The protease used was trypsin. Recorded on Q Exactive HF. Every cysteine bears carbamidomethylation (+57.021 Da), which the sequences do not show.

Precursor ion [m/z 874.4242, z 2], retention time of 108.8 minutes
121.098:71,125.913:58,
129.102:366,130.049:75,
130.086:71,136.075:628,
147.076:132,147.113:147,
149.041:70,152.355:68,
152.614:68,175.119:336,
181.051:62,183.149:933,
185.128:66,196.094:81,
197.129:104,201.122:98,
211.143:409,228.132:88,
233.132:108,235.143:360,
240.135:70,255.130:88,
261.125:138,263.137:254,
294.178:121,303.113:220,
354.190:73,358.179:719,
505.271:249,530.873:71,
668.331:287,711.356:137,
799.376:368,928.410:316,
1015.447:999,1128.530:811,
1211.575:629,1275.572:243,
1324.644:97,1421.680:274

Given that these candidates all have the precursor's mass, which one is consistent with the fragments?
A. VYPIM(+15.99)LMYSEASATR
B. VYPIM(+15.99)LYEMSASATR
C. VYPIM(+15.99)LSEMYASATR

C, sequence VYPIM(+15.99)LSEMYASATR.

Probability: 99%
Fragment matches: 136.075 [imm Y], 175.119 [y1], 183.149 [int PI-CO], 201.122 [int LS], 211.143 [int PI], 233.132 [int IM(+15.99)-CO], 235.143 [a2], 261.125 [int IM(+15.99)], 263.137 [b2], 358.179 [int PIM(+15.99)], 505.271 [y5], 668.331 [y6], 799.376 [y7], 928.410 [y8], 1015.447 [y9], 1128.530 [y10], 1211.575 [y11-CH4SO], 1275.572 [y11], 1324.644 [y12-CH4SO]